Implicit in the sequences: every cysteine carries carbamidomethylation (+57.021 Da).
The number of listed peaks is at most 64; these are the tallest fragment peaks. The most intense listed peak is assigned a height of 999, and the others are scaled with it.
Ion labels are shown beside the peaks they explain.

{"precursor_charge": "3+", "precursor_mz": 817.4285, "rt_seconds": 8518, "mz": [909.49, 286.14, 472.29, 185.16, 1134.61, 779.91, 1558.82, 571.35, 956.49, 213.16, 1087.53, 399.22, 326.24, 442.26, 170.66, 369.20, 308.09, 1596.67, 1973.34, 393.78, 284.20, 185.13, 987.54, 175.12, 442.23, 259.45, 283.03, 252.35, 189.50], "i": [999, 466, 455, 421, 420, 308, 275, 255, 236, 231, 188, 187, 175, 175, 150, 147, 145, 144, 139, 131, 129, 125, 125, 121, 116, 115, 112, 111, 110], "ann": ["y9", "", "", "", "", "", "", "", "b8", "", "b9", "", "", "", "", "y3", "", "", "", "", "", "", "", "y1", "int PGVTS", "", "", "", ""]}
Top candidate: KLIEDVEEMLNNLPGVTSVHGR
How sure: 60%
Precursor neutral mass: 2449.264 Da

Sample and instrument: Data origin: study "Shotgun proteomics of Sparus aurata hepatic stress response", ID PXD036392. Organism of origin: Sparus aurata. The sample: material: liver; trial: net handling; time: 45 days. The protein sample was treated with trypsin for digestion. Data were collected on Q Exactive.